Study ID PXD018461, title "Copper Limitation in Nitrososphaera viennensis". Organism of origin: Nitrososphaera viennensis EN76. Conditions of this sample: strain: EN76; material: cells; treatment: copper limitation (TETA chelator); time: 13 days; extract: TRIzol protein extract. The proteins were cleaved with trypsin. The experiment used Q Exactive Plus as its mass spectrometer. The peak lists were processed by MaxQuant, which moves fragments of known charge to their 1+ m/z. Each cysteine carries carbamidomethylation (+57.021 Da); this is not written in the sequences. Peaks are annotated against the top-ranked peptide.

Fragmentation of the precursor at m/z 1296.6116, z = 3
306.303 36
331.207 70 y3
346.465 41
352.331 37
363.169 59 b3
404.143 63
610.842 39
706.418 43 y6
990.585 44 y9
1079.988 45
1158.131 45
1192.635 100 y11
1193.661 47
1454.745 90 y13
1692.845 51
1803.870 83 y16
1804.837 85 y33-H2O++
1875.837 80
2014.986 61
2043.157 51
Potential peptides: {"FNTAASTFDMFRTPATDPISFDFDSDGNIYLVGVR": 0.60}
Neutral mass: 3886.813 Da